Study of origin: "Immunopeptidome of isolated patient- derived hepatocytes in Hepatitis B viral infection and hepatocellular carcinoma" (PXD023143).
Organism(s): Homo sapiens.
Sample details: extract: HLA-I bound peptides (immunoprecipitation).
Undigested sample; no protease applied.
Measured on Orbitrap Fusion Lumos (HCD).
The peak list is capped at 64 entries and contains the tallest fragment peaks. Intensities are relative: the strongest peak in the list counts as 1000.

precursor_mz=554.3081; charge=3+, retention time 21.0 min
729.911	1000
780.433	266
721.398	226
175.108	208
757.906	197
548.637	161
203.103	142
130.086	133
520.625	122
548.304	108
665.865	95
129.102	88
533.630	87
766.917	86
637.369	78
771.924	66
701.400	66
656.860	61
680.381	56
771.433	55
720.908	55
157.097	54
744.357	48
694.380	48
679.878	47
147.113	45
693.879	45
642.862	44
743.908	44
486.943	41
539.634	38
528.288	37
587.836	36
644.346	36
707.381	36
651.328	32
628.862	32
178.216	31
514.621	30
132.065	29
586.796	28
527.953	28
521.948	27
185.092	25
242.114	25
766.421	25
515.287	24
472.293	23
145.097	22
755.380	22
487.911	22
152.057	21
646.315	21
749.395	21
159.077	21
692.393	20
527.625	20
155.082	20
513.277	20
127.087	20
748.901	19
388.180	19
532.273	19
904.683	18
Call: TTGQVSSRSRVQVQK (firm)
Calculated mass: 1659.9016 Da | Precursor mass error: +0.5 ppm | Explained intensity: 73% | Neutral mass: 1659.902 Da | Residues the ladder does not order: S6-Q12
Peak annotations:
y1-H2O 129.102
y1-NH3 130.086
y1 147.113
TG internal 159.077
a2 175.108
b2-H2O 185.092
b2 203.103
b3-H2O 242.114
b4 388.180
y13+++ 486.943
y14+++ 520.625
precursor-H2O+++ 548.304
precursor-NH3+++ 548.637
y10++ 587.836
y11-NH3++ 628.862
y11++ 637.369
b12++ 644.346
y12-H2O++ 692.393
b13++ 693.879
b13++ isotope 694.380
y12++ 701.400
y13-H2O++ 720.908
y13-NH3++ 721.398
y13++ 729.911
b14-H2O++ 748.901
b14-NH3++ 749.395
b14++ 757.906
y14-H2O++ 771.433
y14-NH3++ 771.924
y14++ 780.433